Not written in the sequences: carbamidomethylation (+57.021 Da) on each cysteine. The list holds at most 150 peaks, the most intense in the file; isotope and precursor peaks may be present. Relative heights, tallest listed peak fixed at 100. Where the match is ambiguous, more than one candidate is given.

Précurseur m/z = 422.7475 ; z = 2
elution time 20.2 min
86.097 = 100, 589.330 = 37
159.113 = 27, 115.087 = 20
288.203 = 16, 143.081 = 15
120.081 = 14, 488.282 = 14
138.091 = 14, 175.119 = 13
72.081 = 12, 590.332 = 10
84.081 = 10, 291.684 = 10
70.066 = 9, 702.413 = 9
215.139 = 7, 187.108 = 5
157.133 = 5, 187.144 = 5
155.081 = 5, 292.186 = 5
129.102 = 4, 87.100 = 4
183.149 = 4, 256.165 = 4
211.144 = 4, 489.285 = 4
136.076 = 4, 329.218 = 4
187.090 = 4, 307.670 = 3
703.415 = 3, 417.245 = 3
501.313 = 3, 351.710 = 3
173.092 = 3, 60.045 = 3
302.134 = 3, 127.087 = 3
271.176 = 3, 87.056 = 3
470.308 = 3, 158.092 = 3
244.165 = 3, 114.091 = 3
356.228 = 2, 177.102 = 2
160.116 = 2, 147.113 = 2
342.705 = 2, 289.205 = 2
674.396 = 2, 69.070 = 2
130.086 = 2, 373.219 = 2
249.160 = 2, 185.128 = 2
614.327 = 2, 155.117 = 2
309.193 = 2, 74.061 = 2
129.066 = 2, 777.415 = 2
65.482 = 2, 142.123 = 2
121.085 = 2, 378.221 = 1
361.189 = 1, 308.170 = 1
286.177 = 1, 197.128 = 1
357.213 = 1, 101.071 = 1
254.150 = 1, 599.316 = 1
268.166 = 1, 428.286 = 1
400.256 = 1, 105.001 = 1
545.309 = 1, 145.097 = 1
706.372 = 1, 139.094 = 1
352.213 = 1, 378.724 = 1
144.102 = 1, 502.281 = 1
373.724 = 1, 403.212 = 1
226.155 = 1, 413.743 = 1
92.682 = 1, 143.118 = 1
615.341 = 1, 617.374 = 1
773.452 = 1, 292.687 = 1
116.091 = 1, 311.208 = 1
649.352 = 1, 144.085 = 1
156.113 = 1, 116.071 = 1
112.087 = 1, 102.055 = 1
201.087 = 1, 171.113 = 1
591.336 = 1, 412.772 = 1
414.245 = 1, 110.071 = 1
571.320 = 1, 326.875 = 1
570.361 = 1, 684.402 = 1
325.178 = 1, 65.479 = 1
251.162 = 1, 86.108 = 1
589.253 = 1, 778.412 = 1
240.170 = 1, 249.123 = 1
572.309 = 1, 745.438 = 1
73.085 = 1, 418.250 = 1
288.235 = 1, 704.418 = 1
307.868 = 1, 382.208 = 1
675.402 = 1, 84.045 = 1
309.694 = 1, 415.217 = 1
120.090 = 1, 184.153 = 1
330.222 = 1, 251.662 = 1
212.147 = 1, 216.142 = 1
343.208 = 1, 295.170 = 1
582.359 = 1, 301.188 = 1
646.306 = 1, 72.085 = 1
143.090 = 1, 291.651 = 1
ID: AAITAEIR
Match confidence: 99%
Chemical formula: C36H65N11O12
Mass error: -1.1 ppm
Measured neutral mass: 843.480 Da
Residues the ladder does not order: none
Marked peaks:
y1 +R: 175.119
y2 +I: 288.203
y3 +E: 417.245
y4 +A: 488.282
y5 +T: 589.330
y5 2+: 295.170
y6 +I: 702.413
y6 2+: 351.710
y7 +A: 773.452
b2 +AA: 143.081
b3 +I: 256.165
b4 +T: 357.213
y1-NH3: 158.092
y2-NH3: 271.176
y5-H2O: 571.320
y5-NH3: 572.309
y6-H2O: 684.402
y6-H2O 2+: 342.705
y7-H2O 2+: 378.221
a2: 115.087
a4: 329.218
precursor-H2O 2+: 413.743
internal TA-CO: 145.097
internal TA-H2O: 155.081
internal AI-CO: 157.133
internal TA: 173.092
internal AI: 185.128
internal IT-CO: 187.144
internal IT-H2O: 197.128
internal AE: 201.087
internal IT: 215.139
internal AIT-H2O: 268.166
internal AIT: 286.177
internal TAE: 302.134
internal ITAE: 415.217
T immonium: 74.061
E-H2O immonium: 84.045
L/I immonium: 86.097
E immonium: 102.055
R-NH3 immonium: 112.087
L/I immonium 13C: 87.100
a2 13C: 116.091
b2 13C: 144.085
internal IT 13C: 216.142
y2 13C: 289.205
a4 13C: 330.222
y6-H2O 2+ 13C: 343.208
y6 2+ 13C: 352.213
y7-H2O 2+ 13C: 378.724
precursor-H2O 2+ 13C: 414.245
y3 13C: 418.250
y4 13C: 489.285
y5 13C: 590.332
y5 13C2: 591.336
y6 13C: 703.415
y6 13C2: 704.418

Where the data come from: Sample conditions: method: data-dependent acquisition. enzyme=trypsin. The experiment used HCD for fragmentation.